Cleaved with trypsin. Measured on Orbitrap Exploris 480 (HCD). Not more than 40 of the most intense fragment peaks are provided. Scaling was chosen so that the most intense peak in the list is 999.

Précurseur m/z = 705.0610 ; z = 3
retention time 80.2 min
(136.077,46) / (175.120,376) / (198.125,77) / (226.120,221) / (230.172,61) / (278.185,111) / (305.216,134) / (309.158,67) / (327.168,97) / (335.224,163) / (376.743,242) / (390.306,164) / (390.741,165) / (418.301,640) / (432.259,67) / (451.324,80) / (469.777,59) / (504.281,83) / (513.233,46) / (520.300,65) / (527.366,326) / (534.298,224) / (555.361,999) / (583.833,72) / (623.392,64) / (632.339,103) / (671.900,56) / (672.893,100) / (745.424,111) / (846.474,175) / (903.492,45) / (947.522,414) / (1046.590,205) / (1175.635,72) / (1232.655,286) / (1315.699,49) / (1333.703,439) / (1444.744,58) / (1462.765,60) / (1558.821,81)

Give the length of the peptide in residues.
Its length is 16 residues.

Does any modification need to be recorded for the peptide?
Yes, the following: a TMTpro tag on the N-terminus.

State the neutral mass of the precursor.
The expression (m/z − 1.00728) × 3 evaluates to 2112.161 Da.

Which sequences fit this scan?
- [TMTpro]-IHPQTGEVTTLQTLDR (99%)

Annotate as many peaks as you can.
175.120: y1, 198.125: internal PQ-CO, 226.120: internal PQ, 278.185: b2++, 305.216: intact tag, 309.158: internal PQT-H2O, 327.168: internal PQT, 390.306: a1, 390.741: b4++, 418.301: b1, 432.259: b5-H2O++, 469.777: b6++, 504.281: y4, 513.233: internal PQTGE, 527.366: a2, 534.298: b7++, 555.361: b2, 583.833: b8++, 632.339: y5, 745.424: y6, 846.474: y7, 947.522: y8, 1046.590: y9, 1175.635: y10, 1232.655: y11, 1315.699: y12-H2O, 1333.703: y12, 1444.744: y13-NH3, 1558.821: y14

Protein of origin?
Protocadherin-16 (Dchs1, E9PVD3), residues 1150 to 1165.

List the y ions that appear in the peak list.
y1, y4, y5, y6, y7, y8, y9, y10, y11, y12 and y14.

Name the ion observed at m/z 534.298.
m/z 534.298 is b7++: the first 7 residues (IHPQTGE), charge 2+.

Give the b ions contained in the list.
b1, b2, b4, b6, b7 and b8.